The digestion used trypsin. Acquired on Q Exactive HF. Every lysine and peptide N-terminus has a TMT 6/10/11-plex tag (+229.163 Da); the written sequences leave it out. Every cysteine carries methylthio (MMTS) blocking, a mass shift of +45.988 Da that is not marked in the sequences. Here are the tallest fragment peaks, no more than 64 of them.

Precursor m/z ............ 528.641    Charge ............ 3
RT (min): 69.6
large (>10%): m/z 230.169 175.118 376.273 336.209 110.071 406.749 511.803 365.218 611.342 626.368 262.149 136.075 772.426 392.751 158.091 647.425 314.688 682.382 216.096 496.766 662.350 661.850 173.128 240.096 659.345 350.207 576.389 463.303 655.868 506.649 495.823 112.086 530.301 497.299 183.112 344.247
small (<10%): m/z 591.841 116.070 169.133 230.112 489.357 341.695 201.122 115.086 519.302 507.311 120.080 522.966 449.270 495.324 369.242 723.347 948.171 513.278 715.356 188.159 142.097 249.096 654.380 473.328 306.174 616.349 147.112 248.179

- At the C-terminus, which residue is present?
  Residue: arginine (R).

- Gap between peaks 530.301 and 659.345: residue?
  The separation is 129.044, consistent with glutamate (E) at residue mass 129.043.

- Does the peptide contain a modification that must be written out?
  No, nothing to report.

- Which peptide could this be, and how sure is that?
  RQNALLEQQVR
Posterior probability: 0.99
Lower-ranked matches: none found

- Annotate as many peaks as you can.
  - 230.169: intact tag
- 175.118: y1
- 406.749: b5(2+)
- 611.342: b3-NH3
- 772.426: y6
- 158.091: y1-NH3
- 314.688: b3(2+)
- 682.382: b4-NH3
- 659.345: y5
- 350.207: b4(2+)
- 655.868: b9(2+)
- 112.086: R-NH3 immonium
- 530.301: y4
- 497.299: b2-NH3
- 591.841: b8(2+)
- 341.695: b4-NH3(2+)
- 519.302: b7-NH3(2+)
- 522.966: p-NH3(3+)
- 513.278: y4-NH3
- 306.174: b3-NH3(2+)

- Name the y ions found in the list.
  y1, y4, y5 and y6.

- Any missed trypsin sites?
  The chain stayed uncut after R1, which makes 1.

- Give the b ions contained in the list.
  b3, b4, b5, b8 and b9.

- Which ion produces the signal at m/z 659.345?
  At m/z 659.345 the ion is y5, which denotes the last 5 residues (EQQVR), charge 1+.